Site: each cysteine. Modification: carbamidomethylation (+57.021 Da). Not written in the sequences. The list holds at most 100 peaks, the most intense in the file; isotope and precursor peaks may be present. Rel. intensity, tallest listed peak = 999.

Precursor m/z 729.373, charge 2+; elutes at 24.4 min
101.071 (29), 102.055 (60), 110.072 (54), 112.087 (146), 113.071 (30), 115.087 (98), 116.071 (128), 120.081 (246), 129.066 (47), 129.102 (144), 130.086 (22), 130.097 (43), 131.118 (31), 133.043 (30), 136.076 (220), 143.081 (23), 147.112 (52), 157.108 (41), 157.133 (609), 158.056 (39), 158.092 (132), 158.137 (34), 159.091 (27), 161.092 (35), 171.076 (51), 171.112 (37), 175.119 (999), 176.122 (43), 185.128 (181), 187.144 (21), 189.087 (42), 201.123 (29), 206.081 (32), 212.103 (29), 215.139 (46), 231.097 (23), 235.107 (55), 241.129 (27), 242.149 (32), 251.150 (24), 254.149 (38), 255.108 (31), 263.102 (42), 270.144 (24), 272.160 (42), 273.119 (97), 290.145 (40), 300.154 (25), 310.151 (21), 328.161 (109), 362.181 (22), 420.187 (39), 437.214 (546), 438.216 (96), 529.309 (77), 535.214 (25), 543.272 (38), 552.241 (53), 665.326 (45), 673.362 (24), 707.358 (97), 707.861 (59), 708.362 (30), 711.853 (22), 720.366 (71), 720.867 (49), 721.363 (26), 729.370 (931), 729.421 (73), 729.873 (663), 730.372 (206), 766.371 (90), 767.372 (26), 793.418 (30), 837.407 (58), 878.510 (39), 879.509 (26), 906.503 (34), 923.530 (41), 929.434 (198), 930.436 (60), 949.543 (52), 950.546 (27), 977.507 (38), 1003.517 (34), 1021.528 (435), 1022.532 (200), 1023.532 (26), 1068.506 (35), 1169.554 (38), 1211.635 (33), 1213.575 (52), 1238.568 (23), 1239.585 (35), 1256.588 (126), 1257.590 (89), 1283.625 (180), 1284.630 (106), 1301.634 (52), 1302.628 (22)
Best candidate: AISTRYTLDFDR (0.99)
Mods: none
Elemental formula: C64H100N18O21
Calculated mass: 1456.7310 Da
Intensity explained: 79%
Cleavages seen: 10 of 11
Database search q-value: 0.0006
Observed mass: 1456.731 Da
Fragment assignments: 175.119 y1 | 729.370 p++ | 729.873 p++ isotope | 157.133 a2 | 437.214 y3 | 1021.528 b9 | 120.081 Imm-F | 136.076 Imm-Y | 730.372 p++ 2nd isotope | 1022.532 b9 isotope | 929.434 y7 | 185.128 b2 | 1283.625 b11 | 112.087 Imm-R-NH3 | 158.092 y1-NH3 | 1256.588 y10-NH3 | 1284.630 b11 isotope | 273.119 y2-NH3 | 438.216 y3 isotope | 766.371 y6 | 1257.590 y10-NH3 isotope | 529.309 b5 | 720.366 p-H2O++ | 930.436 y7 isotope | 235.107 internal-DF-CO | 552.241 y4 | 171.076 internal-ST-H2O | 720.867 p-H2O++ isotope | 215.139 internal-TL | 665.326 y5 | 176.122 y1 isotope | 272.160 b3 | 263.102 internal-DF | 189.087 internal-ST | 157.108 y1-H2O | 290.145 y2 | 878.510 a8 | 420.187 y3-NH3 | 543.272 y8++ | 254.149 b3-H2O | 1169.554 y9-NH3 | 161.092 internal-ST-CO | 1068.506 y8-NH3 | 906.503 b8 | 158.137 a2 isotope | 1003.517 b9-H2O | 793.418 b7 | 201.123 internal-IS | 721.363 p-H2O++ 2nd isotope | 1023.532 b9 2nd isotope | 767.372 y6 isotope | 879.509 a8 isotope | 535.214 y4-NH3 | 187.144 internal-TL-CO

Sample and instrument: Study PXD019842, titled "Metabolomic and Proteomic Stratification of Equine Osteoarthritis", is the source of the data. Sample species: Equus caballus. Recorded for this sample: material: synovial fluid; extract: ProteoMiner depleted. Enzyme: trypsin. Which instrument? Q Exactive.